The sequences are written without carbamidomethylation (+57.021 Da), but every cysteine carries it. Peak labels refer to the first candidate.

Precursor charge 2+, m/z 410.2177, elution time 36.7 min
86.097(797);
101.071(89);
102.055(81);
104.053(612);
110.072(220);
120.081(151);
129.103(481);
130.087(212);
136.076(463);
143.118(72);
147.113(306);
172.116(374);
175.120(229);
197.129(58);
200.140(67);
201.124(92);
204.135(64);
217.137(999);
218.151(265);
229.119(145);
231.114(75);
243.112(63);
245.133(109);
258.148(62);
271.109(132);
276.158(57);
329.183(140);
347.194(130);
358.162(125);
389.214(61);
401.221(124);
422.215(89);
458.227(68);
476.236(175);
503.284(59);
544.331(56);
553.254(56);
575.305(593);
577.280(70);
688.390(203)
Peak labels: 217.137 -> a2; 86.097 -> imm(L/I); 104.053 -> imm(M); 575.305 -> y5; 129.103 -> y1-H2O; 147.113 -> y1; 218.151 -> y2; 130.087 -> y1-NH3; 688.390 -> y6; 476.236 -> y4; 229.119 -> internal VE; 329.183 -> y3-H2O; 347.194 -> y3; 358.162 -> internal VEE; 245.133 -> b2; 201.124 -> y2-NH3; 102.055 -> imm(E); 458.227 -> y4-H2O; 200.140 -> y2-H2O
Candidate sequences: {"MIVEEAK": 0.99}
Modified residues: none; Elemental formula: C35H62N8O12S; Theoretical neutral mass: 818.4208 Da; Mass error: +0.1 ppm; Backbone bonds with an ion: 6 of 6; Source protein: T-complex protein 1 subunit epsilon (101743807, A0A8R1WPM8); Position in protein: 394-400; Protein's organism: Bombyx mori

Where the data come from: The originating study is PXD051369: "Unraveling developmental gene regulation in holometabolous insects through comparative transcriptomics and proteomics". In terms of species, the sample is from Bombyx mori. For digestion, trypsin was used. Tandem mass spectra were obtained on Orbitrap Exploris 480 by means of HCD fragmentation.